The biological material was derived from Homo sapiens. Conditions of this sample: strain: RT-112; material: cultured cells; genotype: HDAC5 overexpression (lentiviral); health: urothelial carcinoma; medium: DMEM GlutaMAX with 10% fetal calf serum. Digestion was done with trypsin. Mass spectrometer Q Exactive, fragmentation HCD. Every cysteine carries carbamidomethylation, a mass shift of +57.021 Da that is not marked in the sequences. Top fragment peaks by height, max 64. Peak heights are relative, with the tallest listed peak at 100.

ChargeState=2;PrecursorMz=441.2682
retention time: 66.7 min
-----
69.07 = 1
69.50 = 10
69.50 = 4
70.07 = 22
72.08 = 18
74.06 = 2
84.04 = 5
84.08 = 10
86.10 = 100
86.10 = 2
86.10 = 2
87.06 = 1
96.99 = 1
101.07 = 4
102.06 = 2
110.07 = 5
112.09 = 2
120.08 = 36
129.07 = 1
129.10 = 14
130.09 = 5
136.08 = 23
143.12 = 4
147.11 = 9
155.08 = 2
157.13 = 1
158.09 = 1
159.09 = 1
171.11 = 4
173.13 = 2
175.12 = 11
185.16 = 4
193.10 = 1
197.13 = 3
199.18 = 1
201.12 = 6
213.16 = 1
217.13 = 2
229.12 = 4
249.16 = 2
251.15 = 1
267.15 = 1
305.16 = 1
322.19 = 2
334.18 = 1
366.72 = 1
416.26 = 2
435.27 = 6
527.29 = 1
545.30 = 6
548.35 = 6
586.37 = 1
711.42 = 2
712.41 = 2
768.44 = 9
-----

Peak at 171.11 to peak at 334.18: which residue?
The two peaks differ by 163.07; this matches tyrosine (Y), residue mass 163.06.

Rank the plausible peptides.
LGYLLFR 99%

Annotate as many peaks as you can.
| m/z | ion |
|---|---|
| 175.12 | y1 |
| 322.19 | y2 |
| 435.27 | y3 |
| 548.35 | y4 |
| 711.42 | y5 |
| 768.44 | y6 |
| 171.11 | b2 |
| 334.18 | b3 |
| 158.09 | y1-NH3 |
| 305.16 | y2-NH3 |
| 143.12 | a2 |
| 86.10 | immonium L/I |
| 112.09 | immonium R-NH3 |
| 120.08 | immonium F |
| 136.08 | immonium Y |

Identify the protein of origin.
Beta-adrenergic receptor kinase 1 (GRK2, P25098), residues 63 to 69.

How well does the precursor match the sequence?
The calculated value is m/z 441.2658, and the resulting error is +5.4 ppm.

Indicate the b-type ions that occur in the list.
b2 and b3.

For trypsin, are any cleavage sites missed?
No missed sites.